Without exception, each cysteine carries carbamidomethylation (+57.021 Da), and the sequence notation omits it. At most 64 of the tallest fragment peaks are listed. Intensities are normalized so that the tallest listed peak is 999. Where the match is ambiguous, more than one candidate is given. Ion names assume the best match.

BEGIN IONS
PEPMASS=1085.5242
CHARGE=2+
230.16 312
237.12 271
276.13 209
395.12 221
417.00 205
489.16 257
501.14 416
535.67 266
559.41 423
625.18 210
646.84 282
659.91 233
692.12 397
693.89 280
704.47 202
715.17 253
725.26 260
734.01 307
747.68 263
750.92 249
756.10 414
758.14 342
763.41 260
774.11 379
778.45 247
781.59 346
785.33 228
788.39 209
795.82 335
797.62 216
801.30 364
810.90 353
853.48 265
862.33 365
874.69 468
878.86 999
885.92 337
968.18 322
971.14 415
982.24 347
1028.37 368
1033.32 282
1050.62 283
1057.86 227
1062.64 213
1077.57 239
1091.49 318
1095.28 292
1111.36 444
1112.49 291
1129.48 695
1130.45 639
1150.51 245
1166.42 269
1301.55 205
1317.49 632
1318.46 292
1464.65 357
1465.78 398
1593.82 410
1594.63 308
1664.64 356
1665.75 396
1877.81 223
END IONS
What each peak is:
ion	m/z
b2	230.16
y2	276.13
b4-NH3	489.16
y6	774.11
y14-H2O²⁺	788.39
y14²⁺	797.62
b7	853.48
y17²⁺	971.14
y10	1129.48
y12	1317.49
y12 M+1	1318.46
y13	1464.65
y13 M+1	1465.78
y14	1593.82
y14 M+1	1594.63
y15	1664.64
y15 M+1	1665.75
b17-NH3	1877.81
Possible sequences:
#1 QTYIAEFSTPNGSQQIETR (0.99)
Modifications: none
Molecular formula: C93H144N26O34
Theoretical neutral mass: 2169.0338 Da
Mass error: +0.0 ppm
Bond coverage: 8 of 18
Protein: Coproporphyrinogen III oxidase (Tery_2218, Q112X7)
Residues: 267-285
Species: Trichodesmium erythraeum
Neutral mass: 2169.034 Da
Stretches of unproven order: Q1-T2, Y3-I4, S8-T9, P10-S13, Q14-E17, T18-R19

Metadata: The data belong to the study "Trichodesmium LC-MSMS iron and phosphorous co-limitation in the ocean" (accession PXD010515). Organism(s): Trichodesmium erythraeum IMS101. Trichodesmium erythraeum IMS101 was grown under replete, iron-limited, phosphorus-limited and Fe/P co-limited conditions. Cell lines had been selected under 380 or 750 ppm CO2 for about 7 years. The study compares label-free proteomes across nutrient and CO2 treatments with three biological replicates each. Experimental condition: strain: IMS101. The sample was digested using trypsin. Instrument used: Orbitrap Fusion. Fragment masses are of low resolution, good to about 0.5 m/z.